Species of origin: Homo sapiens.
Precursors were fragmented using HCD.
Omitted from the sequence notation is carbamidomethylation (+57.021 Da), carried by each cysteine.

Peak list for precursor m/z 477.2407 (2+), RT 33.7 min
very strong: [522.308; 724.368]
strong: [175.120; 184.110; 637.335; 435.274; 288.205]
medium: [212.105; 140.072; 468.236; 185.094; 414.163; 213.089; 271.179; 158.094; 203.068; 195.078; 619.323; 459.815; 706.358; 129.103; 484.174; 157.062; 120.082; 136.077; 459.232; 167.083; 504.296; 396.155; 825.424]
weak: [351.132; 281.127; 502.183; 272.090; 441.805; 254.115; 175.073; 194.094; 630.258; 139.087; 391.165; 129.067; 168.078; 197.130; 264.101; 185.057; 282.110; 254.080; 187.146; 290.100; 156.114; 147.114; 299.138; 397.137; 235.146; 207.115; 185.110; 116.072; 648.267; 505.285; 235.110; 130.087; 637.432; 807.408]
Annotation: 175.120 is y1 | 288.205 is y2 | 435.274 is y3 | 522.308 is y4 | 637.335 is y5 | 724.368 is y6 | 825.424 is y7 | 158.094 is y1-NH3 | 271.179 is y2-NH3 | 504.296 is y4-H2O | 505.285 is y4-NH3 | 619.323 is y5-H2O | 706.358 is y6-H2O | 807.408 is y7-H2O | 212.105 is b2-H2O | 213.089 is b2-NH3 | 299.138 is b3-H2O | 414.163 is b4-H2O | 502.183 is b5-NH3 | 648.267 is b6-H2O | 468.236 is prec-H2O++ | 175.073 is internal-SD-CO | 185.057 is internal-SD-H2O | 203.068 is internal-SD | 207.115 is internal-SF-CO | 235.110 is internal-SF | 272.090 is internal-SDS-H2O | 290.100 is internal-SDS | 120.082 is imm F
Top hit: QTSDSFLR (0.99)
Calculated monoisotopic mass: 952.4614 Da
Share of listed intensity explained: 69%
Cleavages seen: 7 of 7
Protein's organism: Homo sapiens
Neutral mass: 952.467 Da
Stretches of unproven order: none